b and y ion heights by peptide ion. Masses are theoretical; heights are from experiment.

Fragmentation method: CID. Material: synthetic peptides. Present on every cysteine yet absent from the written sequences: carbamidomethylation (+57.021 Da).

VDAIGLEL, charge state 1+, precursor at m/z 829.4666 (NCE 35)
261.145=0.01 = y2
286.140=0.04 = b3
374.229=0.01 = y3
399.224=0.07 = b4
431.250=0.06 = y4
456.245=0.13 = b5
544.334=0.16 = y5
569.329=0.46 = b6
615.371=0.09 = y6
698.372=1.00 = b7
730.398=0.01 = y7

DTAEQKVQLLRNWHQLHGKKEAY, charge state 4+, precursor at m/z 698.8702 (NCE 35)
217.082=0.02 = b2
253.118=0.04 = y2
278.149=0.01 = y7^3
288.119=0.02 = b3
337.161=0.01 = b6^2
348.190=0.01 = y6^2
358.529=0.01 = y9^3
382.161=0.02 = y3
404.216=0.01 = y10^3
416.719=0.23 = y7^2
417.162=0.23 = b4
428.242=0.01 = b11^3
466.242=0.01 = y11^3
466.256=0.01 = b12^3
473.261=0.08 = y8^2
504.257=0.01 = y12^3
507.267=0.01 = b9^2
510.256=0.12 = y4
528.283=0.07 = b13^3
537.291=0.07 = y9^2
545.220=0.09 = b5
556.290=0.05 = y13^3
593.985=0.02 = y14^3
605.820=0.11 = y10^2
616.655=0.50 = b15^3
631.680=0.10 = y15^3
638.351=0.27 = y5
641.859=0.22 = b11^2
654.350=0.62 = b16^3
673.315=0.09 = b6
674.366=0.15 = y16^3
719.043=0.05 = b18^3
750.087=0.31 = y18^3
755.881=0.06 = y12^2
761.742=0.13 = b19^3
772.384=0.10 = b7
791.920=0.03 = b13^2
792.773=0.49 = y19^3
804.440=0.15 = b20^3
832.431=0.37 = y7
847.454=0.18 = b21^3
859.466=1.00 = y21^3
860.450=0.60 = b14^2
890.474=0.11 = y14^2
900.442=0.12 = b8
924.479=0.21 = b15^2
945.515=0.11 = y8
981.021=0.13 = b16^2
1011.045=0.03 = y16^2
1013.526=0.02 = b9
1049.551=0.02 = b17^2
1060.579=0.08 = y17^2
1073.574=0.02 = y9
1124.627=0.01 = y18^2
1126.610=0.01 = b10
1142.109=0.02 = b19^2
1188.656=0.01 = y19^2
1206.156=0.01 = b20^2
1210.633=0.01 = y10
1270.678=0.01 = b21^2
1282.711=0.01 = b11
1288.696=0.01 = y21^2
1339.220=0.01 = y22^2
1396.712=0.01 = y11
1396.754=0.01 = b12
1510.755=0.01 = y12
1582.834=0.01 = b13
1719.893=0.01 = b14

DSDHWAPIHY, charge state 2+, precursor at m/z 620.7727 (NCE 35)
182.081=0.01 = y1
203.066=0.01 = b2
318.093=0.01 = b3
319.140=0.26 = y2
321.119=0.01 = b5^2
393.700=0.01 = y6^2
405.164=0.01 = b7^2
432.224=0.02 = y3
455.152=0.14 = b4
462.230=0.21 = y7^2
519.743=0.04 = y8^2
529.277=0.33 = y4
530.236=1.00 = b9^2
563.259=0.20 = y9^2
600.314=0.25 = y5
641.231=0.21 = b5
712.269=0.43 = b6
786.393=0.21 = y6
809.321=0.03 = b7
922.405=0.59 = b8
923.452=0.21 = y7
1038.479=0.01 = y8
1059.464=0.01 = b9

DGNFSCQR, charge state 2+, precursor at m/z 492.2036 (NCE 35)
173.056=0.09 = b2
175.119=0.11 = y1
287.099=0.18 = b3
303.178=0.09 = y2
349.158=0.01 = y5^2
406.179=0.64 = y6^2
434.167=0.39 = b4
463.208=0.32 = y3
521.199=0.06 = b5
550.240=1.00 = y4
681.230=0.06 = b6
697.309=0.44 = y5
809.288=0.07 = b7
811.352=0.35 = y6
868.373=0.01 = y7

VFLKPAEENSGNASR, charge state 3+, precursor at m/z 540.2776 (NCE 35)
175.119=0.01 = y1
224.119=0.01 = y4^2
247.144=0.34 = b2
252.630=0.01 = y5^2
262.151=0.05 = y2
293.192=0.01 = b5^2
296.146=0.03 = y6^2
328.710=0.01 = b6^2
333.188=0.08 = y3
353.167=0.09 = y7^2
360.228=0.08 = b3
393.231=0.04 = b7^2
417.689=0.04 = y8^2
447.231=0.10 = y4
457.753=0.16 = b8^2
482.210=0.01 = y9^2
488.323=0.04 = b4
504.252=0.40 = y5
514.774=0.25 = b9^2
517.729=0.01 = y10^2
558.290=0.24 = b10^2
566.255=0.12 = y11^2
585.376=0.01 = b5
586.801=0.04 = b11^2
591.284=0.22 = y6
630.302=0.12 = y12^2
643.822=0.05 = b12^2
656.413=0.02 = b6
679.341=0.38 = b13^2
686.844=1.00 = y13^2
705.327=0.12 = y7
722.857=0.01 = b14^2
760.379=0.17 = y14^2
785.456=0.10 = b7
834.370=0.02 = y8
914.498=0.12 = b8
963.413=0.01 = y9
1028.541=0.03 = b9
1034.450=0.01 = y10
1115.573=0.01 = b10
1131.503=0.01 = y11
1172.595=0.01 = b11
1286.638=0.01 = b12

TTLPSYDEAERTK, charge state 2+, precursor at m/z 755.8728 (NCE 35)
248.160=0.01 = y2
316.187=0.01 = b3
367.196=0.01 = y6^2
404.262=0.04 = y3
413.239=0.01 = b4
424.709=0.01 = y7^2
500.271=0.01 = b5
506.241=0.02 = y8^2
533.304=0.02 = y4
549.757=0.03 = y9^2
598.283=1.00 = y10^2
604.341=0.05 = y5
632.296=0.01 = b11^2
654.825=0.33 = y11^2
663.335=0.01 = b6
682.820=0.01 = b12^2
705.349=0.02 = y12^2
733.384=0.15 = y6
778.362=0.02 = b7
848.411=0.09 = y7
907.404=0.01 = b8
978.441=0.01 = b9
1011.474=0.06 = y8
1098.506=0.06 = y9
1107.484=0.01 = b10
1195.559=0.37 = y10
1263.585=0.01 = b11
1308.643=0.02 = y11
1364.633=0.01 = b12
1409.691=0.01 = y12

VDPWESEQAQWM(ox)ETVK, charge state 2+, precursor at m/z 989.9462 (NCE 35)
312.155=0.01 = b3
347.229=0.02 = y3
476.271=0.04 = y4
498.235=0.01 = b4
504.745=0.01 = y8^2
623.307=0.09 = y5
627.277=0.09 = b5
714.309=0.03 = b6
809.386=0.19 = y6
834.372=0.01 = y13^2
843.352=0.07 = b7
882.898=1.00 = y14^2
937.445=0.19 = y7
940.412=0.06 = y15^2
971.411=0.17 = b8
1008.482=0.14 = y8
1042.448=0.13 = b9
1136.541=0.11 = y9
1170.506=0.10 = b10
1265.583=0.05 = y10
1352.615=0.23 = y11
1356.585=0.07 = b11
1481.658=0.10 = y12
1503.621=0.05 = b12
1632.663=0.02 = b13
1667.737=0.01 = y13
1733.711=0.01 = b14
1764.790=0.01 = y14
1832.780=0.03 = b15

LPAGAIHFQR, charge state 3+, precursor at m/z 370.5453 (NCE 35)
175.119=0.01 = y1
211.144=0.06 = b2
225.627=0.01 = y3^2
282.181=0.01 = b3
294.156=0.02 = y4^2
303.178=0.01 = y2
330.695=0.02 = b7^2
339.203=0.01 = b4
350.698=0.01 = y5^2
386.217=0.01 = y6^2
404.229=0.01 = b8^2
410.240=0.01 = b5
414.727=0.07 = y7^2
450.246=0.46 = y3
468.259=0.01 = b9^2
498.772=1.00 = y9^2
523.324=0.01 = b6
587.305=0.02 = y4
660.383=0.01 = b7
700.389=0.01 = y5
771.426=0.01 = y6
828.448=0.01 = y7
899.485=0.01 = y8